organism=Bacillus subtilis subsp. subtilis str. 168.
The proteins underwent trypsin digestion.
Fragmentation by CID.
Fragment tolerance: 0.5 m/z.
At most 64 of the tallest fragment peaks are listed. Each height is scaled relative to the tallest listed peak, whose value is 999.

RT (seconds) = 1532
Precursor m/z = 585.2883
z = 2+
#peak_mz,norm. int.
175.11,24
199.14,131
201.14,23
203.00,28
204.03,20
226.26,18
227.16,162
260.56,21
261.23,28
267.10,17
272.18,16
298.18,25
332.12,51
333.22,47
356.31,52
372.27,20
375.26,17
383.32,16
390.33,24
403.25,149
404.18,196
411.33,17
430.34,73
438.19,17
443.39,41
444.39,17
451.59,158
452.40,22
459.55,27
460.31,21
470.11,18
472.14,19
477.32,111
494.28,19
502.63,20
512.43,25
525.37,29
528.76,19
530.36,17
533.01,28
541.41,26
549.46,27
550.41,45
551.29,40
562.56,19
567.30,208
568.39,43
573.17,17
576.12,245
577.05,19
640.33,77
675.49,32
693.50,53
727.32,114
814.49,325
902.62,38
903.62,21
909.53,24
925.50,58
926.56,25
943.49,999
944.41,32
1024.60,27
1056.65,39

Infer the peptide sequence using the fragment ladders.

Precursor (2+) at m/z 585.2883: neutral mass 1168.562 Da.

y ions read from the C-terminal end; the starting point is water plus a proton (19.018):
y2 261.23: +242.21 = a gap consistent with E + L/I, or K/Q + N
y3 390.33: +129.10 = E
y4 477.32: +86.99 = S
y5 640.33: +163.01 = Y
y6 727.32: +86.99 = S
y7 814.49: +87.17 = S
y8 943.49: +129.00 = E
y9 1056.65: +113.16 = L/I
MH+ minus the last y ion: 112.92 = L/I

b ladder as read from the N-terminus, with a proton (1.007) as the base:
b2 227.16: +226.15 = a gap consistent with E + P, or L/I + L/I
b3 356.31: +129.15 = E
b4 443.39: +87.08 = S
b5 530.36: +86.97 = S
b6 693.50: +163.14 = Y
b8 909.53: +216.03 = a gap consistent with D + T, or E + S
From the final b ion to the full peptide (MH+, water subtracted): 242.03 = a gap consistent with E + L/I, or K/Q + N

So far the sequence reads LLESSYSE<242.21>, with masses in place of the unread parts. Mass does not tell L from I, so L stands for either.

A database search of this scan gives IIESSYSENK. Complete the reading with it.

- NK: calculated 242.138, observed 242.21
The whole peptide comes to 1168.561 Da, against 1168.562 measured.

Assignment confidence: confident, 99%
Labelled peaks:
  943.49 y8
  814.49 y7
  576.12 p-H2O²⁺
  227.16 b2
  199.14 a2
  727.32 y6
  477.32 y4
  640.33 y5
  925.50 y8-H2O
  693.50 b6
  356.31 b3
  443.39 b4
  1056.65 y9
  944.41 y8 M+1
  675.49 b6-H2O
  261.23 y2
  512.43 b5-H2O
  390.33 y3
  909.53 b8
  372.27 y3-H2O
  530.36 b5
  444.39 b4 M+1